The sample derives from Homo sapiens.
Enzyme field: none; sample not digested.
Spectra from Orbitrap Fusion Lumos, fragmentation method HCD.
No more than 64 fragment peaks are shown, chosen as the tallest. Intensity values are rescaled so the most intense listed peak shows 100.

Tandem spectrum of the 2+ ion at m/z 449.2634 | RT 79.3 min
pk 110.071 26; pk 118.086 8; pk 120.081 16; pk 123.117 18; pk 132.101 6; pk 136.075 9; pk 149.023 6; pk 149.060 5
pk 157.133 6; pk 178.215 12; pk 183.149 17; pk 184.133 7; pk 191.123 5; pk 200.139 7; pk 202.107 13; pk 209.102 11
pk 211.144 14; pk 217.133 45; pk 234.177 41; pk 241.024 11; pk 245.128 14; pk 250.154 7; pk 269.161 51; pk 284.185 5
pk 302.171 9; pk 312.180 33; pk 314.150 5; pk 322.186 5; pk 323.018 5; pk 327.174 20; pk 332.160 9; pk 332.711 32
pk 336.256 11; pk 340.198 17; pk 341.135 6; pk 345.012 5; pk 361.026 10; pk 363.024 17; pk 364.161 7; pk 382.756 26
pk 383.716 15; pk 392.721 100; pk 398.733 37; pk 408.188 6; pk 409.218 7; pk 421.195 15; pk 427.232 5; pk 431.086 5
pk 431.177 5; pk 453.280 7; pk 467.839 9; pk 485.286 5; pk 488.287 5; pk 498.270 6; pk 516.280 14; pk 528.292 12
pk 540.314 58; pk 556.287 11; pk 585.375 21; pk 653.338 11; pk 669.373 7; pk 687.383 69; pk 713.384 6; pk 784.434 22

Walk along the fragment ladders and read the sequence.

The precursor ion (m/z 449.2634, charge 2+) has a neutral mass of 896.512 Da.

y series, C-terminal residue first, counted from water plus a proton (19.018):
y1 132.101: +113.083 = L/I
y2 269.161: +137.060 = H
y3 340.198: +71.037 = A
y4 453.280: +113.082 = L/I
y5 540.314: +87.034 = S
y6 687.383: +147.069 = F
y7 784.434: +97.051 = P
From the last y ion to the whole peptide (MH+): 113.09 = L/I

Spectrum assigned to LPFSLAHL (calc. 896.512 Da). Telling L from I takes more than these masses.

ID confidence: 99%
Matched peaks: 110.071 [imm(H)], 120.081 [imm(F)], 132.101 [y(1)], 183.149 [a(2)], 209.102 [AH internal], 211.144 [b(2)], 217.133 [PF-CO internal], 245.128 [PF internal], 269.161 [y(2)], 314.150 [PFS-H2O internal], 322.186 [y(3)-H2O], 332.160 [PFS internal], 340.198 [y(3)], 383.716 [b(7)^2], 392.721 [y(7)^2], 409.218 [SLAH internal], 427.232 [b(4)-H2O], 453.280 [y(4)], 516.280 [PFSLA internal], 540.314 [y(5)], 653.338 [PFSLAH internal], 669.373 [y(6)-H2O], 687.383 [y(6)], 784.434 [y(7)]